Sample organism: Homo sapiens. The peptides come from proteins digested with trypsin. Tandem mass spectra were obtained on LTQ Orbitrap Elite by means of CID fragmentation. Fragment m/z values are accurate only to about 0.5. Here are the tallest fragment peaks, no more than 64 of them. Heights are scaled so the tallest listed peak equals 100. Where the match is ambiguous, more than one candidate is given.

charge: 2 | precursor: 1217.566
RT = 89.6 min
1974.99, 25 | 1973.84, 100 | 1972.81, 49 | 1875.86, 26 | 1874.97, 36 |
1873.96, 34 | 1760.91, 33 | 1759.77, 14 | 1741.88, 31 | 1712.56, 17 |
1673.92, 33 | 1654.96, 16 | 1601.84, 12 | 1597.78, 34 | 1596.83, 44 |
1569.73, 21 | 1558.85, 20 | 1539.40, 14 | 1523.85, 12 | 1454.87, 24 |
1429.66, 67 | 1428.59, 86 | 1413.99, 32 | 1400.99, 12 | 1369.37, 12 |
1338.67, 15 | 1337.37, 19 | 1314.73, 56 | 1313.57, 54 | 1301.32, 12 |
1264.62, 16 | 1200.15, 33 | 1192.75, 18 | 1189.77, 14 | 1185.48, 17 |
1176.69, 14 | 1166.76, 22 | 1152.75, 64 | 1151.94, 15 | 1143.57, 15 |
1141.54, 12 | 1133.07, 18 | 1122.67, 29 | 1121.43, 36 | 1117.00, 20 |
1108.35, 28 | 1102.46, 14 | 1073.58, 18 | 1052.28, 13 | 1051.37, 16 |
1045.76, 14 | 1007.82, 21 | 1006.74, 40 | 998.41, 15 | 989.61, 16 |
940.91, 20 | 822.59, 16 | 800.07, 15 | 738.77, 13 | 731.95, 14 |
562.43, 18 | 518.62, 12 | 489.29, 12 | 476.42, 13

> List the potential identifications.
FWEVISDEHGIDPAGGYVGDSAL
Estimated confidence: confident

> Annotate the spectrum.
562.43,b4
1121.43,y12
1143.57,b9
1151.94,b22 2+
1313.57,b11
1428.59,y15
1429.66,y15 isotope
1596.83,b14
1597.78,b14 isotope
1759.77,y18
1873.96,b17
1874.97,b17 isotope
1972.81,b18